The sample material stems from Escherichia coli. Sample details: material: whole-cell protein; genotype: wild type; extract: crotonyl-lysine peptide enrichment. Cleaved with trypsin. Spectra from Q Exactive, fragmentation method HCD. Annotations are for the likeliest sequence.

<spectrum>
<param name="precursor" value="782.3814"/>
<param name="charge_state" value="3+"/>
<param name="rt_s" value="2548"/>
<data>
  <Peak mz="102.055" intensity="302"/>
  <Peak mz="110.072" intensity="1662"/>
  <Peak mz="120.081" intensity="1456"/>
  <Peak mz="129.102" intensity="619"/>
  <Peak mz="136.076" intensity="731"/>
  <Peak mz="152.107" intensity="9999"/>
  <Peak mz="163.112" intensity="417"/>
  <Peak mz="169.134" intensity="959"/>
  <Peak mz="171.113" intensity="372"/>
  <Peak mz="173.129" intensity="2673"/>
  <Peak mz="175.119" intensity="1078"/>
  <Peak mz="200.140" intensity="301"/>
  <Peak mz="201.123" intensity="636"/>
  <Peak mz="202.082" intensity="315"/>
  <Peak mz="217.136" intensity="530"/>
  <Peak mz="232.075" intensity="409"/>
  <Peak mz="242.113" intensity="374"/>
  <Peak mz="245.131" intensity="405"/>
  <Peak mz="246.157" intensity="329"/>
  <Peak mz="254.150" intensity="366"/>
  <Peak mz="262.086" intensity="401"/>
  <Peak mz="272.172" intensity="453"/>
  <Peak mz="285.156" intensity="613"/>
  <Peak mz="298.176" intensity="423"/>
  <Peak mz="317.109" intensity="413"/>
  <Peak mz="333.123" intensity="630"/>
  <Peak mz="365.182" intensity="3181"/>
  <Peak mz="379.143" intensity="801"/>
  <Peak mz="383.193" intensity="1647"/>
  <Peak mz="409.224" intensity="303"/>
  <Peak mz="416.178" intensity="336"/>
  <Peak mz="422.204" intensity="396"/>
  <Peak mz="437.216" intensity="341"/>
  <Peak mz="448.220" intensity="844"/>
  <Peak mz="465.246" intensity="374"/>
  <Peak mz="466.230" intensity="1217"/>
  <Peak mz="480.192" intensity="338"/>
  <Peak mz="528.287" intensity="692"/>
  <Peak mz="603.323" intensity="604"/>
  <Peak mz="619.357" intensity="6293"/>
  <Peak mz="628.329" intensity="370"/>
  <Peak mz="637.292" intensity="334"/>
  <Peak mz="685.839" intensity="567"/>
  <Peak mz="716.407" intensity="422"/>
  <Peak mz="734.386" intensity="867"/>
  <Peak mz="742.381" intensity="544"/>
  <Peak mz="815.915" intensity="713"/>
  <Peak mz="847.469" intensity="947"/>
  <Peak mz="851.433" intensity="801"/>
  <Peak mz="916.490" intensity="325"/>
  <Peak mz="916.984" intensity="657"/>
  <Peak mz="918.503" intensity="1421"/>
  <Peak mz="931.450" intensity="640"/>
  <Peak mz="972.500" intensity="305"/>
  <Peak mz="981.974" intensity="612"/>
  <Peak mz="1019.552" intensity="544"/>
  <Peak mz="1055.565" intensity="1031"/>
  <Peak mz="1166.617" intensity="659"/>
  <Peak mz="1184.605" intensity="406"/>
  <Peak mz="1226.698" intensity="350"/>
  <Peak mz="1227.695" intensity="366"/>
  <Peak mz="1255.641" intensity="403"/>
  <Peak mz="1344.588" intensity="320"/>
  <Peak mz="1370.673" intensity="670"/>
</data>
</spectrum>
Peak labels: 175.119 is y1 | 246.157 is y2 | 409.224 is y3 | 619.357 is y5 | 734.386 is y6 | 847.469 is y7 | 918.503 is y8 | 1055.565 is y9 | 528.287 is y9^2 | 1184.605 is y10 | 1255.641 is y11 | 628.329 is y11^2 | 1370.673 is y12 | 685.839 is y12^2 | 742.381 is y13^2 | 815.915 is y14^2 | 851.433 is y15^2 | 931.450 is y16^2 | 981.974 is y17^2 | 383.193 is b3 | 365.182 is b3-H2O | 466.230 is b4-H2O | 102.055 is a1 | 232.075 is internal C[Carbamidomethyl]A | 254.150 is internal GK[Crotonyl] | 262.086 is internal TC[Carbamidomethyl] | 298.176 is internal K[Crotonyl]T | 333.123 is internal TC[Carbamidomethyl]A | 379.143 is internal C[Carbamidomethyl]AF | 437.216 is internal HALD | 480.192 is internal TC[Carbamidomethyl]AF | 110.072 is Imm-H | 120.081 is Imm-F | 136.076 is Imm-Y
Candidates:
- EGK[Crotonyl]TC[Carbamidomethyl]AFIDAEHALDPIYAR, very high
Modifications: crotonylation on K3 and carbamidomethylation on C5; Error: +2.8 ppm; Share of listed intensity explained: 56%; Backbone bonds with an ion: 16 of 19; Organism: Escherichia coli; Residues the ladder does not order: E1-K3, P16-I17